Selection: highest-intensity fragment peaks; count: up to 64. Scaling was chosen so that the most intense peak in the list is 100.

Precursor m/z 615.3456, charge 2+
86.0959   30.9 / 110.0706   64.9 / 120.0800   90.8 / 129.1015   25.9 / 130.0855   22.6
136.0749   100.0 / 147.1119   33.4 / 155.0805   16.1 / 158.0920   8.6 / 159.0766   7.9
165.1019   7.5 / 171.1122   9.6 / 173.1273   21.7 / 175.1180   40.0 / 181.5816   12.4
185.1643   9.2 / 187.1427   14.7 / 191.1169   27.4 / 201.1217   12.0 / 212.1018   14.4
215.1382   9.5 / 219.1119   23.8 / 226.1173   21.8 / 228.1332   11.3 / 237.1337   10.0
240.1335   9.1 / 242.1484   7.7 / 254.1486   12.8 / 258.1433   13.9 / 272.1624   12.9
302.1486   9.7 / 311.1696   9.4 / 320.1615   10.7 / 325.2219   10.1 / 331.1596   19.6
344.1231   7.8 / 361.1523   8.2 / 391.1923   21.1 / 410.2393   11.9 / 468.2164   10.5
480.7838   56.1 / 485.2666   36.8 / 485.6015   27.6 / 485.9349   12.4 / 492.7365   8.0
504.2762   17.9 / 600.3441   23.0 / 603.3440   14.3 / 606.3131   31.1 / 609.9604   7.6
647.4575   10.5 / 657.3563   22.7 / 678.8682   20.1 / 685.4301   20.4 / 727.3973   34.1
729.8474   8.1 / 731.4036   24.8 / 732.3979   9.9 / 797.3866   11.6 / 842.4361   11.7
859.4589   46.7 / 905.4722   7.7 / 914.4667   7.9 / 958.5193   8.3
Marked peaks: y1 +R at 175.1180; y3 +SE at 391.1923; y4 +I at 504.2762; y5 +V at 603.3440; y6 +Q at 731.4036; y7 +Q at 859.4589; y8 +V at 958.5193; b2 +LG at 171.1122; b3 +T at 272.1624; y1-NH3 at 158.0920; y7-NH3 at 842.4361; b3-H2O at 254.1486; imm(L/I) at 86.0959
Matches:
1) LGTVQQVISER (0.99)
Mods: none
Chemical formula: C52H92N16O18
Bonds covered: 8 of 10
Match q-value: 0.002
Protein match: Collagen alpha-3(VI) chain (COL6A3, P12111)
Protein positions: 1194-1204
Taxon: Homo sapiens
Precursor neutral mass: 1228.677 Da
Peptide ends: one end was not made by the enzyme
Order taken from the database: L1-G2, S9-E10

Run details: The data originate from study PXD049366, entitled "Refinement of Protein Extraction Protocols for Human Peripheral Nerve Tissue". The sample analysed here came from Homo sapiens. The digesting enzyme was trypsin. Instrument: Orbitrap Eclipse, HCD.